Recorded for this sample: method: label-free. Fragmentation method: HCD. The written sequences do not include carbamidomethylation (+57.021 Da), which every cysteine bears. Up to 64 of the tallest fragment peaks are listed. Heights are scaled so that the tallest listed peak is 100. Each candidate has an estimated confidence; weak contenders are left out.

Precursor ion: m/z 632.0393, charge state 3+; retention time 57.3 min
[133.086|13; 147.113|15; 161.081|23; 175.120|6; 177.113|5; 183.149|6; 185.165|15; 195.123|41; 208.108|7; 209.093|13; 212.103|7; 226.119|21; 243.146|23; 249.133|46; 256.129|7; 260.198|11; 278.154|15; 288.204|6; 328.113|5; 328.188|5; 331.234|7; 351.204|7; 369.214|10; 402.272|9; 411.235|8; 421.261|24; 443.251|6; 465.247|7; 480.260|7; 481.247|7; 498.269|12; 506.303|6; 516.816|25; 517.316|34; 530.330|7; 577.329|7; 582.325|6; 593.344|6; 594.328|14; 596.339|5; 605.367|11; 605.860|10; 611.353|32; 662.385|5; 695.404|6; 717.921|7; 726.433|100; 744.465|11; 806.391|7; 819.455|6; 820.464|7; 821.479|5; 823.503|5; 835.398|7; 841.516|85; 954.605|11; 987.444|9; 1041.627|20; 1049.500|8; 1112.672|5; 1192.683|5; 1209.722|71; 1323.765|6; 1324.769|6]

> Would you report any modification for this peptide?
The answer is no.

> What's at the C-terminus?
K, lysine.

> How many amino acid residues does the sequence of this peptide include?
A total of 18 residues.

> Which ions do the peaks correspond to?
147.113 [y1], 212.103 [int. NP], 243.146 [int. KN], 256.129 [int. PAS], 260.198 [y2], 331.234 [y3], 369.214 [int. PASL], 402.272 [y4], 411.235 [int. KNPA], 421.261 [y8^2], 530.330 [y5], 582.325 [int. PLTQAA], 605.367 [y12^2], 662.385 [y13^2], 717.921 [y14-NH3^2], 726.433 [y14^2], 744.465 [y7], 823.503 [y8-H2O], 841.516 [y8], 954.605 [y9], 1041.627 [y10], 1112.672 [y11], 1209.722 [y12], 1323.765 [y13], 1324.769 [y13+i]

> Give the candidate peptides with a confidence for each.
QVSKKNPASLPLTQAALK - high

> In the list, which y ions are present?
y1, y2, y3, y4, y5, y7, y8, y9, y10, y11, y12, y13 and y14.